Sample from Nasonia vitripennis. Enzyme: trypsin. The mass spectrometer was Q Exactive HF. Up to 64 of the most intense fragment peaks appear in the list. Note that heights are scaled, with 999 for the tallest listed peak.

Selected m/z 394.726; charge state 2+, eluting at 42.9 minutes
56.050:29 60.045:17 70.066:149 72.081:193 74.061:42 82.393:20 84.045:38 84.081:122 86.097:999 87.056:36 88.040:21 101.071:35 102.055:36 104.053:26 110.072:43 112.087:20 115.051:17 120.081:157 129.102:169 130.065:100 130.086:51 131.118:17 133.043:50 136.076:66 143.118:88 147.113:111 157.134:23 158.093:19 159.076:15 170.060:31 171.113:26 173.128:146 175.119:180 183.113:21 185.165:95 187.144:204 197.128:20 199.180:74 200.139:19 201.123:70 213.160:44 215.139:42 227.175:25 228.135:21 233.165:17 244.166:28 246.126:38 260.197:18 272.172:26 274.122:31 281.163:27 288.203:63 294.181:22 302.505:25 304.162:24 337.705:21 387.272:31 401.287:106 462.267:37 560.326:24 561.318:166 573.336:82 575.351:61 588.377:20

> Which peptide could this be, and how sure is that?
GGLC[+57.0215]IIR (confidence 99%)

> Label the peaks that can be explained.
86.097 (imm L/I), 175.119 (y(1)), 561.318 (y(4)), 401.287 (y(3)), 288.203 (y(2)), 133.043 (imm C(cam)), 87.056 (a(2)), 281.163 (y(4)²⁺), 337.705 (y(5)²⁺), 228.135 (b(3)), 112.087 (imm R-NH3), 158.093 (y(1)-NH3), 200.139 (a(3)), 115.051 (b(2))

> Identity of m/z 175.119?
The ion observed at m/z 175.119 is y(1). It represents the last residue (R), charge 1+.

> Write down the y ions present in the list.
y1, y2, y3, y4 and y5.